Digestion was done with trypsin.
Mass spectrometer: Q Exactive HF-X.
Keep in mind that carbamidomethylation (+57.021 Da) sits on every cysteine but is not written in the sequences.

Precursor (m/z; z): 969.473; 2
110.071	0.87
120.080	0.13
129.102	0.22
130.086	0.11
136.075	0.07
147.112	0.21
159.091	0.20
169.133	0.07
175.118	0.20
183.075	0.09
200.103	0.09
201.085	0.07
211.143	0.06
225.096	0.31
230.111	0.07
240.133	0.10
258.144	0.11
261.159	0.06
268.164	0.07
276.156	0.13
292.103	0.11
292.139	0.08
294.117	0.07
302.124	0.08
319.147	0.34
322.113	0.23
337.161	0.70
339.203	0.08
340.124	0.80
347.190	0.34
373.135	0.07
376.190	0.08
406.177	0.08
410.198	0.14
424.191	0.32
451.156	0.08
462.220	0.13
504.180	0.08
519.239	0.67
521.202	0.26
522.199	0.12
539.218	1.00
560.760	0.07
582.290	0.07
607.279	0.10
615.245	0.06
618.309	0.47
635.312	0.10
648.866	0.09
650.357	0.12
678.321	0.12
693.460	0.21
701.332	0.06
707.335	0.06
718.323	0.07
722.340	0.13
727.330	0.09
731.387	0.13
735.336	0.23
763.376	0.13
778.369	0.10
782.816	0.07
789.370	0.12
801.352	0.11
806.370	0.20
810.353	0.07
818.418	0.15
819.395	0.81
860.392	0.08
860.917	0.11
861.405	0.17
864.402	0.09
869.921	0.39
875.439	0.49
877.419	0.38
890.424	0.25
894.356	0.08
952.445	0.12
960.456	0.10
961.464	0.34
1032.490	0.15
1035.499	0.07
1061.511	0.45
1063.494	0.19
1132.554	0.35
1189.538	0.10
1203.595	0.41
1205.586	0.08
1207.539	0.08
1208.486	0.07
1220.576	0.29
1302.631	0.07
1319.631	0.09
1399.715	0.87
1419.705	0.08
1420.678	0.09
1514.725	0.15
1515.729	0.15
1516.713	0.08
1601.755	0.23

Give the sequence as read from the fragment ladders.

Precursor m/z = 969.473, charge = 2+, neutral mass = 1936.931 Da.

With water plus a proton (19.018) as the starting point, the y ladder from the C-terminus reads:
y1 147.112: +128.094 = K
y2 276.156: +129.044 = E
y3 347.190: +71.034 = A
y4 462.220: +115.030 = D
y5 519.239: +57.019 = G
y6 618.309: +99.070 = V
y7 731.387: +113.078 = L/I
y8 818.418: +87.031 = S
y9 875.439: +57.021 = G
y10 1061.511: +186.072 = W
y11 1132.554: +71.043 = A
y12 1203.595: +71.041 = A
y14 1399.715: +196.120 = possibly P + V
y15 1514.725: +115.010 = D
y16 1601.755: +87.030 = S
MH+ exceeds the last y ion by 336.18, corresponding to an unread stretch

From a start of one proton (1.007), the b ions read from the N-terminal end:
b2 200.103: +199.096 = possibly A + Q
b3 337.161: +137.058 = H
b4 424.191: +87.030 = S
b5 539.218: +115.027 = D
b7 735.336: +196.118 = possibly P + V
b8 806.370: +71.034 = A
b9 877.419: +71.049 = A
b10 1063.494: +186.075 = W
b12 1207.539: +144.045 = possibly G + S
b14 1419.705: +212.166 = possibly L/I + V

Reading, N- to C-terminus: [gap 199.096]HSD[gap 196.118]AAWGSLVGDAEK (unresolved stretches are given as masses). L = Leu or Ile.

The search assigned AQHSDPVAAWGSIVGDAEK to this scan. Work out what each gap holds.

- AQ: calculated 199.096, observed 199.096
- PV: calculated 196.121, observed 196.118
Whole peptide: calculated 1936.928 Da, measured 1936.931.

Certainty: 99%
Peak identities: 147.11 (y1), 276.16 (y2), 347.19 (y3), 462.22 (y4), 519.24 (y5), 618.31 (y6), 731.39 (y7), 818.42 (y8), 875.44 (y9), 1061.51 (y10), 1132.55 (y11), 1203.60 (y12), 1399.72 (y14), 1514.73 (y15), 1601.76 (y16), 869.92 (y17^2+), 200.10 (b2), 337.16 (b3), 424.19 (b4), 539.22 (b5), 735.34 (b7), 806.37 (b8), 877.42 (b9), 1063.49 (b10), 560.76 (b11^2+), 1207.54 (b12), 1419.71 (b14), 129.10 (y1-H2O), 130.09 (y1-NH3), 258.14 (y2-H2O), 860.92 (y17-H2O^2+), 861.41 (y17-NH3^2+), 183.08 (b2-NH3), 319.15 (b3-H2O), 406.18 (b4-H2O), 521.20 (b5-H2O), 522.20 (b5-NH3), 718.32 (b7-NH3), 860.39 (b9-NH3), 1189.54 (b12-H2O), 1302.63 (b13-H2O), 1035.50 (a10), 960.46 (parent-H2O^2+), 201.09 (internal AE), 225.10 (internal HS), 268.16 (internal PVA), 322.11 (internal HSD-H2O), 339.20 (internal PVAA), 340.12 (internal HSD), 373.14 (internal GDAE), 110.07 (imm(H)), 159.09 (imm(W)), 1515.73 (y15 isotope)